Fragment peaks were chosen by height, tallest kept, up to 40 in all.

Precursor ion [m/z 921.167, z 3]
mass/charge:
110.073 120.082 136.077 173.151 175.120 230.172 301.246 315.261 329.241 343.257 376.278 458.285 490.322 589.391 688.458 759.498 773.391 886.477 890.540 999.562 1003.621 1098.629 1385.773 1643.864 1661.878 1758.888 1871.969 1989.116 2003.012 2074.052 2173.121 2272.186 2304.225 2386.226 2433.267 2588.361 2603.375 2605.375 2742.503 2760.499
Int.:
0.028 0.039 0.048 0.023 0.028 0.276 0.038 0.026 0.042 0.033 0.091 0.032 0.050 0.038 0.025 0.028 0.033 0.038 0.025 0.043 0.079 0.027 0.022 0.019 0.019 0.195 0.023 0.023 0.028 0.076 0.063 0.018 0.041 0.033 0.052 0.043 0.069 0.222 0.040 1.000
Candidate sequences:
* [TMT6plex]-VEGQ[Deamidated]ELLVMREEDIMAVVNK[TMT6plex]: 95%
Modified residues: a TMT 6/10/11-plex tag on the N-terminus, deamidation on Q4 and a TMT 6/10/11-plex tag on K20; Calculated monoisotopic mass: 2760.4807 Da; Matched intensity: 47%; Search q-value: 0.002; Precursor neutral mass: 2760.479 Da
Fragment matches:
* 230.17 = cleaved tag
* 1758.89 = b13
* 376.28 = y1
* 1003.62 = y7
* 2074.05 = b16
* 2173.12 = b17
* 2433.27 = y19
* 490.32 = y2
* 999.56 = b7
* 329.24 = b1
* 2304.23 = y18
* 886.48 = b6
* 301.25 = a1
* 589.39 = y3
* 2386.23 = b19
* 773.39 = b5
* 458.29 = b2
* 759.50 = y5
* 2003.01 = b15
* 1098.63 = b8
* 890.54 = y6
* 688.46 = y4
* 1989.12 = y15
* 1871.97 = b14
* 1385.77 = b10
* 1643.86 = b12
* 2272.19 = b18

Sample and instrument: Species of origin: Cupriavidus necator H16. Conditions of this sample: strain: H16; material: cells. Protein digestion was performed with trypsin. Spectrometer: Q Exactive. The peak lists were processed by MaxQuant, which moves fragments of known charge to their 1+ m/z.